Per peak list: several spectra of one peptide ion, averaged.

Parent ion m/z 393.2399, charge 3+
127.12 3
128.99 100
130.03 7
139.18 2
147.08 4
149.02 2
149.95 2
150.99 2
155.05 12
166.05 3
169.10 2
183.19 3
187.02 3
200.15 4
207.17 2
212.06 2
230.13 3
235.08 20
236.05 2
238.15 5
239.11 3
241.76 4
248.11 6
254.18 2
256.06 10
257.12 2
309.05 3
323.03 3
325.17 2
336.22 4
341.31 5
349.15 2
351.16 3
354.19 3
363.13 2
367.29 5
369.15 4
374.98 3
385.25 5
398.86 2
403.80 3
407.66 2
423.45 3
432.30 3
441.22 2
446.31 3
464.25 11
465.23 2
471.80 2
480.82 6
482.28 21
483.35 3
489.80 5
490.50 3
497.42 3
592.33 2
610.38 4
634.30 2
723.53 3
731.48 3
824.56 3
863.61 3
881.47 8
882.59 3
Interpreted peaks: 147.08 [y1 +K] | 248.11 [y2 +T] | 385.25 [y3 +H] | 482.28 [y4 +P] | 610.38 [y5 +K] | 723.53 [y6 +I] | 824.56 [y7 +T] | 881.47 [y8 +G] | 489.80 [y9^2 +P] | 200.15 [b2 +AK] | 354.19 [b4 +PG] | 128.99 [y1-18] | 230.13 [y2-18] | 464.25 [y4-18] | 336.22 [b4-18] | 483.35 [y4 iso1] | 882.59 [y8 iso1]
Possible peptides: {"AKPGTIKPHTK": "99%"}
Modified residues: none
Chemical formula: C53H92N16O14
Backbone bonds with an ion: 9 of 10
Residues whose order the peaks leave open: A1-K2

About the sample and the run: The analysed material came from Escherichia coli. The technique used to fragment the peptides was HCD. Expect fragment mass errors of up to 0.5 m/z.